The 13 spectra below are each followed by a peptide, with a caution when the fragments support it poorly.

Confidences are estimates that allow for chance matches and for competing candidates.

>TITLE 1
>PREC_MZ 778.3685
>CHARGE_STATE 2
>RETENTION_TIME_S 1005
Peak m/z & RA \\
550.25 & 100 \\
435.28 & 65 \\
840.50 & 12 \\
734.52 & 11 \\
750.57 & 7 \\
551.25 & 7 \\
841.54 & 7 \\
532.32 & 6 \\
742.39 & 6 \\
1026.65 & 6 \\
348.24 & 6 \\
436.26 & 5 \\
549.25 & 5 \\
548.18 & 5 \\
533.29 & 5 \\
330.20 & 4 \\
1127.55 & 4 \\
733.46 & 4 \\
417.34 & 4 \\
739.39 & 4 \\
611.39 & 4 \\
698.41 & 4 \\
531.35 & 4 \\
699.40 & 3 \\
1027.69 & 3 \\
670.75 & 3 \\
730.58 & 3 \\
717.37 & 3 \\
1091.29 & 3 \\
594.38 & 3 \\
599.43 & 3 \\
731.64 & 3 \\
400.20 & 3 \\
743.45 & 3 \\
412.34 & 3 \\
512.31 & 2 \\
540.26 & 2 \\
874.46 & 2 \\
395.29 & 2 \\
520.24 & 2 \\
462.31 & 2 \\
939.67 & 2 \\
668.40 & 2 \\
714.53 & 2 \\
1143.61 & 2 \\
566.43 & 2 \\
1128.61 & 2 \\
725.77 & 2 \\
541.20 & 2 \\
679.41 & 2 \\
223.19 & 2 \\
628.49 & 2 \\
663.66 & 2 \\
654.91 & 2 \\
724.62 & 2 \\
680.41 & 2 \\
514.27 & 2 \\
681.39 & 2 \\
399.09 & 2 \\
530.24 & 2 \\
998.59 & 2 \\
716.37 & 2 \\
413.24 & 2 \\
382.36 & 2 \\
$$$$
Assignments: y4 = 540.26; y5 = 611.39; y6 = 739.39; y7 = 840.50; y8 = 939.67; y9 = 1026.65; b5 = 530.24; b7 = 716.37; y3-NH3 = 395.29; y5-NH3 = 594.38; b5-H2O = 512.31; b6-H2O = 599.43; b7-H2O = 698.41; y7 isotope = 841.54; y9 isotope = 1027.69
Call: DNAQTSVTQAQQEK(+8.01)
Estimated confidence: fairly high

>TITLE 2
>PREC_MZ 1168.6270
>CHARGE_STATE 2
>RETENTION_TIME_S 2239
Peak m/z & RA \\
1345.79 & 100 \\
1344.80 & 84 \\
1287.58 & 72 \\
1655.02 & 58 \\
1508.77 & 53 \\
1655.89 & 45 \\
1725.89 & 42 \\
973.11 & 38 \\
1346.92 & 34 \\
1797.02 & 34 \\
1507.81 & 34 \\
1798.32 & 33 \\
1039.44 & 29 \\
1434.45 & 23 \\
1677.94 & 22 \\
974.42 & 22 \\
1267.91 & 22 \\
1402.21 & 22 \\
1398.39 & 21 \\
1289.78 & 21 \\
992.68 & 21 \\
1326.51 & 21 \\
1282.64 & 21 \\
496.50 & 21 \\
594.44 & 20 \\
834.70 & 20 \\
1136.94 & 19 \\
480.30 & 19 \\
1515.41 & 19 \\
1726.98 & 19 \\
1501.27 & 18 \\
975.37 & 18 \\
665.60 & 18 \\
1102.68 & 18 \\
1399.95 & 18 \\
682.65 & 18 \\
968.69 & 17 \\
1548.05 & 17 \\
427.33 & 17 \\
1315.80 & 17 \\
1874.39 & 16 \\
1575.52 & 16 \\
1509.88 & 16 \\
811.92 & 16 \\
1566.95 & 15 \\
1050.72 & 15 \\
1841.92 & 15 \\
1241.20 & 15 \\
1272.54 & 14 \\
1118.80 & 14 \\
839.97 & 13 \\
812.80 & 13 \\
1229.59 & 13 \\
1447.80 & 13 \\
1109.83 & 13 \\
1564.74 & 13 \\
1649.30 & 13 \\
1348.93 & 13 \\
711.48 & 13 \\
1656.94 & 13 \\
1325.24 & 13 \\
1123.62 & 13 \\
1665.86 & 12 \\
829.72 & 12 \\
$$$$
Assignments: y4 = 496.50; y11 = 1287.58; y12 = 1344.80; y13 = 1507.81; y14 = 1655.02; y15 = 1725.89; y16 = 1797.02; b4 = 427.33; b7 = 682.65; b8 = 829.72; b9 = 992.68; b15 = 1564.74; b16 = 1677.94; b9-H2O = 974.42; b14-H2O = 1447.80; y14 isotope = 1655.89; y15 isotope = 1726.98
Call: TPLDLAAFYGDAETVLYLVEK(+8.01)
Estimated confidence: high

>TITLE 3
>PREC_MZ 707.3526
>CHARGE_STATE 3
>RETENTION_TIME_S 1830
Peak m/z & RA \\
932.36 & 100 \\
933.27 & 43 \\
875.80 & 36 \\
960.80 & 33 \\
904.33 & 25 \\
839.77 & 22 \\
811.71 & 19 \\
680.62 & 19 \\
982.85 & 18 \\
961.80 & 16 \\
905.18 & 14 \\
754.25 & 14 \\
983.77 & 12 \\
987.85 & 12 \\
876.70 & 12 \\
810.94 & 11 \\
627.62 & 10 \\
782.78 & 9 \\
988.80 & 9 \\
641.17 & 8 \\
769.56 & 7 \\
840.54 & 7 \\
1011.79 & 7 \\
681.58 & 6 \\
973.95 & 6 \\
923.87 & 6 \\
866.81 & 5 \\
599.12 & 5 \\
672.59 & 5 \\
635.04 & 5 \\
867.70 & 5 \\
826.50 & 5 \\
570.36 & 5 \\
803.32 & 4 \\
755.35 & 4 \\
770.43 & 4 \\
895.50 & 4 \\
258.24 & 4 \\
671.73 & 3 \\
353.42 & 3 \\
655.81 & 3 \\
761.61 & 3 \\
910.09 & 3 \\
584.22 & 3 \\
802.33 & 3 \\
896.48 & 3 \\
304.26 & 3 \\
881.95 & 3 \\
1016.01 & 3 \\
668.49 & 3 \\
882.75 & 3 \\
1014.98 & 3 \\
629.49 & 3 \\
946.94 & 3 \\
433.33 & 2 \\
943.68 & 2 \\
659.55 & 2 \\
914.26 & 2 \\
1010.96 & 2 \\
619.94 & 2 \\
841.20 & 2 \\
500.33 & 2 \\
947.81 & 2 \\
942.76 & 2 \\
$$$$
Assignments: none made
Call: no reliable match

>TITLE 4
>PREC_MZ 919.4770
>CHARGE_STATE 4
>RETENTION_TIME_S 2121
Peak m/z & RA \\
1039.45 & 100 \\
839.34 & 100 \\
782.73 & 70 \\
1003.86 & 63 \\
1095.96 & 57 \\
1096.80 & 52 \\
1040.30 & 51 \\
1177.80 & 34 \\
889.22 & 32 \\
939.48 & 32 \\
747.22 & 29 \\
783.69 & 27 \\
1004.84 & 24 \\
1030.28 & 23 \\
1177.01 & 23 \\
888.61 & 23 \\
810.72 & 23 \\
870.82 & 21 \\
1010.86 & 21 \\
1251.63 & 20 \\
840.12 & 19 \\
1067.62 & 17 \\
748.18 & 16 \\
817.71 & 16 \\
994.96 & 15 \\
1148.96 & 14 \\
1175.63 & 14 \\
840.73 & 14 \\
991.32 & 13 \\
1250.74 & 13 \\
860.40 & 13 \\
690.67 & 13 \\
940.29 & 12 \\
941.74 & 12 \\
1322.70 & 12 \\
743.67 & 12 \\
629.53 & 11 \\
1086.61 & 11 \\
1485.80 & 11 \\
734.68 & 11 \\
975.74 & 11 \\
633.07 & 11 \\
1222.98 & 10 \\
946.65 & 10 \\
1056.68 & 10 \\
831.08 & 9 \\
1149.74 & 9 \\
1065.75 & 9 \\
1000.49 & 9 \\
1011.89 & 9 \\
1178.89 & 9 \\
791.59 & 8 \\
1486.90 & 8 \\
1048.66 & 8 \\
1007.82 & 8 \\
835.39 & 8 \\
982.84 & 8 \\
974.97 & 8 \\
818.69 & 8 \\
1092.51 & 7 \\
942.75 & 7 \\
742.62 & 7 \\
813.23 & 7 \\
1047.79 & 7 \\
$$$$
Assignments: y5 = 629.53; y6 = 742.62; y7 = 870.82; y9 = 1177.80; y10++ = 633.07; y11++ = 690.67; y12++ = 747.22; y13++ = 782.73; y14++ = 839.34; y15++ = 888.61; y16++ = 939.48; y17++ = 1003.86; y18++ = 1039.45; y19++ = 1095.96; b7 = 817.71; b8 = 946.65; b10 = 1175.63; b11 = 1322.70; b12++ = 743.67; b18++ = 1056.68; b19++ = 1092.51; b20++ = 1148.96; b16-H2O++ = 941.74; b7 isotope = 818.69; y9 isotope = 1178.89
Call: KDTLTEEETQFYIAETVLAIDSIH(+57.02)QLGFIHR
Estimated confidence: low
Other contenders: KDTLTEEETQFYIAETVLAID(+57.02)SIHQLGFIHR (very low)

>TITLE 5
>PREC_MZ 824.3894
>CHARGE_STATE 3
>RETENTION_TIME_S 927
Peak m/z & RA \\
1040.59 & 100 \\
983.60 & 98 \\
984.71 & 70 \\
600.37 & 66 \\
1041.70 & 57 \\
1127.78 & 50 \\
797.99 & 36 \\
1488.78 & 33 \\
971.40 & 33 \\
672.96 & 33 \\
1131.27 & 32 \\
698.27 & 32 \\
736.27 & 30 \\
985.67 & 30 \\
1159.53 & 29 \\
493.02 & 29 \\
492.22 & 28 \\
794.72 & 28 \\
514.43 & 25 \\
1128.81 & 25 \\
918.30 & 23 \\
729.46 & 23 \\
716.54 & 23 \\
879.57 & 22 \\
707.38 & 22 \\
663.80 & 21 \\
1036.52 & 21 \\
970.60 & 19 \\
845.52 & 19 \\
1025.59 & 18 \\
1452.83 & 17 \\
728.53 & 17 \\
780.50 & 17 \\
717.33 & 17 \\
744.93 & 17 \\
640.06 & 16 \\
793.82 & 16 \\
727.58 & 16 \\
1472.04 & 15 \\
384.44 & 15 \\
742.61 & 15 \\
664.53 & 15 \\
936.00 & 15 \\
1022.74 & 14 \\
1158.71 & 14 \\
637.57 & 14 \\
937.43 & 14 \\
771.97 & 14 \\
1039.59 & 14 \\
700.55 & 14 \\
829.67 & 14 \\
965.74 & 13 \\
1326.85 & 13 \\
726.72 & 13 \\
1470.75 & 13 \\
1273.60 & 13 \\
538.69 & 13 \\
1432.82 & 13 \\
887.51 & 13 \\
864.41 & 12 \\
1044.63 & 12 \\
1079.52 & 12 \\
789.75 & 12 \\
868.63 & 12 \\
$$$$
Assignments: y4 = 384.44; y6 = 600.37; y7 = 728.53; y10 = 983.60; y11 = 1040.59; y12 = 1127.78; y18++ = 829.67; y22++ = 970.60; y24+++ = 736.27; b6 = 700.55; b12 = 1158.71; b13 = 1273.60; b13++ = 637.57; b14++ = 672.96; b15++ = 716.54; b16 = 1488.78; b16++ = 744.93; b22++ = 1044.63; b4-H2O = 514.43; b15-H2O++ = 707.38; b16-H2O = 1470.75; a7 = 729.46; y17++ or b17++ = 793.82; y10 isotope = 984.71; y11 isotope = 1041.70; y12 isotope = 1128.81
Call: EK(+8.01)EHPAGGASGEDASGPGTQSETAGK(+8.01)
Estimated confidence: fairly high

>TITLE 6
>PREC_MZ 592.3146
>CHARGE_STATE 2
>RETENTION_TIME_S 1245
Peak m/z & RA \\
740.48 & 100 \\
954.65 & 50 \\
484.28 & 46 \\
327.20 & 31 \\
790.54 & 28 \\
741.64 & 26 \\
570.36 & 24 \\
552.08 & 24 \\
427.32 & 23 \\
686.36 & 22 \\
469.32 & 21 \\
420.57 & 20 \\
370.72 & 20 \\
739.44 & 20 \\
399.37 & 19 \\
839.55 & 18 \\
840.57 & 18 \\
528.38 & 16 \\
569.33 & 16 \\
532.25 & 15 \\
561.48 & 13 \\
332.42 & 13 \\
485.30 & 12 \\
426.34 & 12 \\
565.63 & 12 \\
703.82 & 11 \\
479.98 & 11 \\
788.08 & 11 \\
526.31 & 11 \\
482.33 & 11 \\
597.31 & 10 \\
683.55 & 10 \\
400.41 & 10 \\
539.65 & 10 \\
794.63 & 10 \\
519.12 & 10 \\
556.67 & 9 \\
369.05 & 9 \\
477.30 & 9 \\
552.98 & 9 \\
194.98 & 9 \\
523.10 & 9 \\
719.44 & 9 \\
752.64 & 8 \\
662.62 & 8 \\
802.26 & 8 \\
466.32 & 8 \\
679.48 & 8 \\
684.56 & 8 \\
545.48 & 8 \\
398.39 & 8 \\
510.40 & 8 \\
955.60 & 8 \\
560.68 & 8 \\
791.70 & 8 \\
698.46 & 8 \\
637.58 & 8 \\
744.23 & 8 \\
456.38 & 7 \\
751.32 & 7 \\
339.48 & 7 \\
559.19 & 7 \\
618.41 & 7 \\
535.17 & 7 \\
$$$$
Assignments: y3 = 469.32; y4 = 570.36; y5 = 683.55; y6 = 740.48; y7 = 839.55; y8 = 954.65; y9++ = 528.38; b3-H2O = 327.20; b4-H2O = 426.34; b4-NH3 = 427.32; b5-NH3 = 484.28; b6-NH3 = 597.31; b7-NH3 = 698.46; b5-NH3 isotope = 485.30; y6 isotope = 741.64; y8 isotope = 955.60
Call: QTDVGITHFR(+10.01)
Estimated confidence: high

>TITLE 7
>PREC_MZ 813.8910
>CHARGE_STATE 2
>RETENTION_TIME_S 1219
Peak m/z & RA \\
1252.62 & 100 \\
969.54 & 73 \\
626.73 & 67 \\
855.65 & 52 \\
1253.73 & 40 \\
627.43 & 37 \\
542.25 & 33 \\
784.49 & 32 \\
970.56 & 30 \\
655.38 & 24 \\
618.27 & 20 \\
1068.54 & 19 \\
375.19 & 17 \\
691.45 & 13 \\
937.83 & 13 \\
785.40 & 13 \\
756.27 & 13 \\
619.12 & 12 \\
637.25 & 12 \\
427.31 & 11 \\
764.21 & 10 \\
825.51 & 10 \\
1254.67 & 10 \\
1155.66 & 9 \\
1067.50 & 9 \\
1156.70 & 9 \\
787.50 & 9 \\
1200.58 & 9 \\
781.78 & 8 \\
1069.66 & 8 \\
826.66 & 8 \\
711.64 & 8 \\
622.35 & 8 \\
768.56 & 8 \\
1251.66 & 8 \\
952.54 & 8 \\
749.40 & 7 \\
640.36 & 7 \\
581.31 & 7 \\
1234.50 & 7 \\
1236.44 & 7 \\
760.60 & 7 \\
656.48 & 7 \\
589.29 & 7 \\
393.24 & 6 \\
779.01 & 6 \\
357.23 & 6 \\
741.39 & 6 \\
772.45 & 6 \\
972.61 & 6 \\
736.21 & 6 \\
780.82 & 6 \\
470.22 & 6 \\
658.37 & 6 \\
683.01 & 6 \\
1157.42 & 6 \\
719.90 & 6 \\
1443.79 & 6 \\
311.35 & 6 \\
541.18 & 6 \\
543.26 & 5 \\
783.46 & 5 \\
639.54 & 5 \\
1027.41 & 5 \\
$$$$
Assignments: y3 = 427.31; y4 = 542.25; y5 = 655.38; y6 = 784.49; y7 = 855.65; y8 = 969.54; y9 = 1068.54; y10 = 1155.66; y11 = 1252.62; y11++ = 626.73; y12++ = 691.45; y13++ = 719.90; b4 = 375.19; b7 = 658.37; b8 = 772.45; b10 = 972.61; b12 = 1200.58; y8-NH3 = 952.54; b4-H2O = 357.23; b6-H2O = 541.18; b7-H2O = 640.36; b9-H2O = 825.51; b11-H2O = 1067.50; y4 isotope = 543.26; y5 isotope = 656.48; y6 isotope = 785.40; y8 isotope = 970.56; y9 isotope = 1069.66; y11 isotope = 1253.73
Call: TSGEPSVNAEIDQNR(+10.01)
Estimated confidence: high

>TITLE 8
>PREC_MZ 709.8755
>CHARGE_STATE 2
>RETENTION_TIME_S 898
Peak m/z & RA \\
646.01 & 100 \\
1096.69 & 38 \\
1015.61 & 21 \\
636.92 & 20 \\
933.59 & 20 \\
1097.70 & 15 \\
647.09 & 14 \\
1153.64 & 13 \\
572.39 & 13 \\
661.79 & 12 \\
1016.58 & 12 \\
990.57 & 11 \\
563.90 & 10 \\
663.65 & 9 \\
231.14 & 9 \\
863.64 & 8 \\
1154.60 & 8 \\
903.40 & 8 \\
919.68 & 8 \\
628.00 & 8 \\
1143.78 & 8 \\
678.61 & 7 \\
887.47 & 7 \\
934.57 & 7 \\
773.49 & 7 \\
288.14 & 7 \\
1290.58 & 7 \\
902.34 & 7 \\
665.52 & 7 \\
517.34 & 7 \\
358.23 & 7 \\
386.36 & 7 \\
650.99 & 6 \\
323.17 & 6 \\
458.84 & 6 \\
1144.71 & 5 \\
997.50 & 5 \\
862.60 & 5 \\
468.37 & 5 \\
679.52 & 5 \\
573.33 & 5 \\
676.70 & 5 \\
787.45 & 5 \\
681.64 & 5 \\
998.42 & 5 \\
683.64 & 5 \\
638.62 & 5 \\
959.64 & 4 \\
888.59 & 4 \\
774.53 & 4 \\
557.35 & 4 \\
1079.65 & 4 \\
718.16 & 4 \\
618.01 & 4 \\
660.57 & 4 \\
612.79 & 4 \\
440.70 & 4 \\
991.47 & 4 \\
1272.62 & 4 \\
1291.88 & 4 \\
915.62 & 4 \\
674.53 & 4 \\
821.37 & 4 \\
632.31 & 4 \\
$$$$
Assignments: y4 = 517.34; y7 = 862.60; y8 = 933.59; y9 = 1096.69; y10++ = 646.01; b4 = 557.35; b6 = 773.49; b8 = 1015.61; b9 = 1143.78; b9++ = 572.39; y3-H2O = 386.36; y8-H2O = 915.62; y9-NH3 = 1079.65; b3-H2O = 468.37; b8-H2O = 997.50; b10++ or y10-H2O++ = 636.92; b6 isotope = 774.53; y8 isotope = 934.57; b8 isotope = 1016.58; y9 isotope = 1097.70; b9 isotope = 1144.71
Call: KH(+57.02)YASEEIKEK
Estimated confidence: medium

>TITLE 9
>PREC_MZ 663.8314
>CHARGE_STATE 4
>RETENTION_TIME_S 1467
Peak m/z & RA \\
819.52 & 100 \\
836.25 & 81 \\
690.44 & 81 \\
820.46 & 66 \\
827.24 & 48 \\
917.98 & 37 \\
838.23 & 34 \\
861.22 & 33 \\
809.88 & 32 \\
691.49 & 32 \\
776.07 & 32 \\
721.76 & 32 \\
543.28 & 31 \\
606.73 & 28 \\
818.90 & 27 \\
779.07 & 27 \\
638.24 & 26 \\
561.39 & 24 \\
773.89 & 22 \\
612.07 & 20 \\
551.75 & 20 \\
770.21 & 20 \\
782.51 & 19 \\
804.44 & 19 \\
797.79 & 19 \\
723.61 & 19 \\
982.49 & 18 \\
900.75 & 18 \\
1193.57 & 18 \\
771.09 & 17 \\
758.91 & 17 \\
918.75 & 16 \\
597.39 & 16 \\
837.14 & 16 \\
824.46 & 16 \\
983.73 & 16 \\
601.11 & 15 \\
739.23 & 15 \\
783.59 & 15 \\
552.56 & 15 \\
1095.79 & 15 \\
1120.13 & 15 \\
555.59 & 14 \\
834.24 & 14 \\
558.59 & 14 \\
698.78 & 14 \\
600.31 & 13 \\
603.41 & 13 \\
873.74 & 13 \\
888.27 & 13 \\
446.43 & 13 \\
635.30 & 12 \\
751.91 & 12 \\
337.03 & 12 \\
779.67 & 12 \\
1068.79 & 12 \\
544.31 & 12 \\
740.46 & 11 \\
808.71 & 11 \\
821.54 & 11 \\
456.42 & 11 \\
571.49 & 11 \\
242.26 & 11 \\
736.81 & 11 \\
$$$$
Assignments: y3 = 446.43; y4 = 561.39; y5 = 690.44; y6 = 819.52; y7 = 982.49; y18+++ = 776.07; b4 = 456.42; b12++ = 721.76; b13++ = 779.07; b14++ = 836.25; y9-H2O = 1193.57; b14-H2O++ = 827.24; b9++ or y4-H2O = 543.28; y5 isotope = 691.49; y6 isotope = 820.46
Call: LLTQHENIK(+8.01)NEIDNYEEDYQK(+8.01)
Estimated confidence: high

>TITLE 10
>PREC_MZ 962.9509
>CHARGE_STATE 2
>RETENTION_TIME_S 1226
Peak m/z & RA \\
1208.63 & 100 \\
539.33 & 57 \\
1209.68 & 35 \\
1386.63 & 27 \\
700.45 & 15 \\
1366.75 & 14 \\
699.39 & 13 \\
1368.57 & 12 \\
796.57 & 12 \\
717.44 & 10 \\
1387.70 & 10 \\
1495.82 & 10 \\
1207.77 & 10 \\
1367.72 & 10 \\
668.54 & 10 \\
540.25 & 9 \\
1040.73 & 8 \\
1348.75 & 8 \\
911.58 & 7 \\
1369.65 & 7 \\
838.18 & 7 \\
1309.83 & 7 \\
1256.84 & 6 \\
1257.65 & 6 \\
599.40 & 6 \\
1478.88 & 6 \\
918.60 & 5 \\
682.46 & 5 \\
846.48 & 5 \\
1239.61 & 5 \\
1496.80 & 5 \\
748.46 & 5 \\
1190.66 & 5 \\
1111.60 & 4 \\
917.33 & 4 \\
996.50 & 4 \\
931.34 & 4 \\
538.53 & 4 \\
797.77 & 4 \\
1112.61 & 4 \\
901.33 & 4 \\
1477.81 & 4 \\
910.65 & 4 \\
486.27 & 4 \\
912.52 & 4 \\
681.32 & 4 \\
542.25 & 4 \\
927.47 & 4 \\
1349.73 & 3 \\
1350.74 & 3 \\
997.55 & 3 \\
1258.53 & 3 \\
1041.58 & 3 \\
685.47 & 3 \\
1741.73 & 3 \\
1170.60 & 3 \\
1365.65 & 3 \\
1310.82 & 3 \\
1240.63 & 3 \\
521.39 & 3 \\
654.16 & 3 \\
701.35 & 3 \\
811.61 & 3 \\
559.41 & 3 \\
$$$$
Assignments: y5 = 539.33; y6 = 668.54; y8 = 796.57; y9 = 911.58; y10 = 1040.73; y12 = 1208.63; y13 = 1309.83; y14 = 1366.75; y15 = 1495.82; y15++ = 748.46; b5 = 559.41; b7 = 717.44; b13 = 1257.65; b14 = 1386.63; y5-H2O = 521.39; y12-H2O = 1190.66; y14-H2O = 1348.75; y15-H2O = 1477.81; y15-NH3 = 1478.88; b5-NH3 = 542.25; b6-NH3 = 599.40; b7-H2O = 699.39; b7-NH3 = 700.45; b10-H2O = 996.50; b13-H2O = 1239.61; b14-H2O = 1368.57; y5 isotope = 540.25; b7-NH3 isotope = 701.35; y9 isotope = 912.52; y10 isotope = 1041.58; y12 isotope = 1209.68; b13 isotope = 1258.53; y13 isotope = 1310.82; y14 isotope = 1367.72; b14 isotope = 1387.70; y15 isotope = 1496.80
Call: SENVEGTPAEDGAEPGSLR(+10.01)
Estimated confidence: high

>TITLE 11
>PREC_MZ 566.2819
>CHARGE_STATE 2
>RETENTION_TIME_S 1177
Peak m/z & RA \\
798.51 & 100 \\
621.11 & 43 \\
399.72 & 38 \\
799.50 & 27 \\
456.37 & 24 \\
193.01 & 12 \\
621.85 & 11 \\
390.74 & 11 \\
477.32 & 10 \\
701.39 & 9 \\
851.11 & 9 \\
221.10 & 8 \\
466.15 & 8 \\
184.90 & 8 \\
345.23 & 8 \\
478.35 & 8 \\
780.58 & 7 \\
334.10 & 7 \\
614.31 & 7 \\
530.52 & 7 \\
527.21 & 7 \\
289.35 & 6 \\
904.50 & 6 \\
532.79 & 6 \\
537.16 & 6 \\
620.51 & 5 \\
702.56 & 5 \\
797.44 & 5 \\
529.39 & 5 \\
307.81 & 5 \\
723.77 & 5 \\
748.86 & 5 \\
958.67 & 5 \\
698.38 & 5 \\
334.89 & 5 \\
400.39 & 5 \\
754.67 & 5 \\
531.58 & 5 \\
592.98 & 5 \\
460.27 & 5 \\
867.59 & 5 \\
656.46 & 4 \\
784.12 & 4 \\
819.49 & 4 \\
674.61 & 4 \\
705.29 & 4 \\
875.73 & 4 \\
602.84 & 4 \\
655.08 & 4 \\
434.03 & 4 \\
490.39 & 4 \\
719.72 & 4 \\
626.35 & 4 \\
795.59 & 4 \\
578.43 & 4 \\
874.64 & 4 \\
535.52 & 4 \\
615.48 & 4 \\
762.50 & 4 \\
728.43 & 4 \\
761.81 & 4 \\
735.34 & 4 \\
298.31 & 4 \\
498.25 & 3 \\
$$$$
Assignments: y3 = 477.32; y4 = 614.31; y5 = 701.39; y6 = 798.51; y6++ = 399.72; y7++ = 456.37; b2 = 221.10; b3 = 334.10; y3-NH3 = 460.27; y6-H2O++ = 390.74; a2 = 193.01; y5 isotope = 702.56; y6 isotope = 799.50
Call: GYLPSHYER(+10.01)
Estimated confidence: high

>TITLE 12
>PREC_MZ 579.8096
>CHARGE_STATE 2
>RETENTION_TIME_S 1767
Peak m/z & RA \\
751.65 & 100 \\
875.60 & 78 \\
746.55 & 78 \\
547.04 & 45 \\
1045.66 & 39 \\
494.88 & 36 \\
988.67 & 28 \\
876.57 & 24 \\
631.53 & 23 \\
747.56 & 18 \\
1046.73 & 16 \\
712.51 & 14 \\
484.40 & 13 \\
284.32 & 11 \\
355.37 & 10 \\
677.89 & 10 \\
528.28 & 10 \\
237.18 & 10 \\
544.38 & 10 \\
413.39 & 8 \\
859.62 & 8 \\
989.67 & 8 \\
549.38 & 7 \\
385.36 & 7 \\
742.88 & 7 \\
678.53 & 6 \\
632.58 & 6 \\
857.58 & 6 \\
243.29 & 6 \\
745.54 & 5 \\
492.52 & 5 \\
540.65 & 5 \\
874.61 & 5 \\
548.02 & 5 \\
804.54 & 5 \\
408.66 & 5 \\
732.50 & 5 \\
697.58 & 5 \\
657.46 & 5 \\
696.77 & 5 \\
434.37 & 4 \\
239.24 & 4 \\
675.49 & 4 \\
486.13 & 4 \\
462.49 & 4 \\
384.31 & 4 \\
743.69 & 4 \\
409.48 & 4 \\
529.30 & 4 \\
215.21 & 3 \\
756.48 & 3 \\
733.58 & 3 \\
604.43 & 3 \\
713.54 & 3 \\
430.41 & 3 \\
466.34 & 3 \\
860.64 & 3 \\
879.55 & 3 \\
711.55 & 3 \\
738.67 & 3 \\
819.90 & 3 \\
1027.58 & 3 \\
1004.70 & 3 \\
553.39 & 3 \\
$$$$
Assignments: y3 = 355.37; y4 = 484.40; y5 = 631.53; y6 = 746.55; y7 = 875.60; y8 = 988.67; y8++ = 494.88; y9 = 1045.66; b3 = 284.32; b4 = 413.39; b5 = 528.28; b6 = 675.49; b7 = 804.54; b9 = 1004.70; y4-H2O = 466.34; y7-H2O = 857.58; y9-H2O = 1027.58; b6-H2O = 657.46; a4 = 385.36; b5 isotope = 529.30; y5 isotope = 632.58; y6 isotope = 747.56; y7 isotope = 876.57; y8 isotope = 989.67; y9 isotope = 1046.73
Call: LGLEDFESLK(+8.01)
Estimated confidence: high

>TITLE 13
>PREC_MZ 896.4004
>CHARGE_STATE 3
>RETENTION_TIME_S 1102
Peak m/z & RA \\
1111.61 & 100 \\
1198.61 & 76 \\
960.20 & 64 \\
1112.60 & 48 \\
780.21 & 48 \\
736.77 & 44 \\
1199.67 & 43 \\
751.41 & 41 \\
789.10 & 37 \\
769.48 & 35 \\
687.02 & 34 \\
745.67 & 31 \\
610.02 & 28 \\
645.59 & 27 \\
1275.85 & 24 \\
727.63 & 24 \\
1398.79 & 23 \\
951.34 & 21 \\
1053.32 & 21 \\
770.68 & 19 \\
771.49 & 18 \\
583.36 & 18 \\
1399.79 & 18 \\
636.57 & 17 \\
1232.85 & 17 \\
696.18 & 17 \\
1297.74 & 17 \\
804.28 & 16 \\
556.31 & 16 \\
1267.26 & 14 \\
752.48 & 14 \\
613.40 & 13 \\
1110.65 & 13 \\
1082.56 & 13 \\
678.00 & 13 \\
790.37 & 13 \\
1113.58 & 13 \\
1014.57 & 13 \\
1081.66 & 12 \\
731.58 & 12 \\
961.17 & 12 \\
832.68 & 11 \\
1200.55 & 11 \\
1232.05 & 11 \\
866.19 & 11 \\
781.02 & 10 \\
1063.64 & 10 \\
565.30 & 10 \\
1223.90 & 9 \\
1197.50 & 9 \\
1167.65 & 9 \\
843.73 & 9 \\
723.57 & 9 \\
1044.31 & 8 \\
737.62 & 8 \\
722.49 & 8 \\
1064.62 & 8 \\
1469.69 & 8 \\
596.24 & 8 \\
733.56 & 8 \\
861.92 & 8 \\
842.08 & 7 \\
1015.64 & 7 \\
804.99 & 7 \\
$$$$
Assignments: y4 = 556.31; y5 = 613.40; y9 = 1014.57; y10 = 1111.61; y11 = 1198.61; y12 = 1297.74; y13 = 1398.79; y14 = 1469.69; y15++ = 804.28; y18++ = 960.20; y20++ = 1053.32; y21++ = 1110.65; y22++ = 1167.65; y23++ = 1232.05; y24++ = 1275.85; b5 = 583.36; b7 = 769.48; b10 = 1081.66; b11++ = 610.02; b12++ = 645.59; b13++ = 696.18; b14++ = 745.67; b15++ = 789.10; b17++ = 866.19; y20-H2O++ = 1044.31; b5-H2O = 565.30; b7-H2O = 751.41; b10-H2O = 1063.64; b12-H2O++ = 636.57; b13-H2O++ = 687.02; b15-H2O++ = 780.21; b7-H2O isotope = 752.48; b7 isotope = 770.68; y9 isotope = 1015.64; y10 isotope = 1112.60; y11 isotope = 1199.67; y13 isotope = 1399.79
Call: HSENDSVPSQHATVSPGTENGEQNR(+10.01)
Estimated confidence: high

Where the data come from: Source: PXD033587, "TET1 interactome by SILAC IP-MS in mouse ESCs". The sample analysed here came from Mus musculus. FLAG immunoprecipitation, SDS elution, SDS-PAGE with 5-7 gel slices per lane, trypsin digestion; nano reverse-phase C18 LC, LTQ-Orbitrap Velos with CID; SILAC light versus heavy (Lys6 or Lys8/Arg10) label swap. The sample: material: embryonic stem cells; silac mix: empty vector IP (light) vs Tet1 FLAG IP (heavy). Enzyme used for proteolysis: trypsin. Acquired on LTQ Orbitrap Velos with CID. Fragment m/z values are accurate only to about 0.5.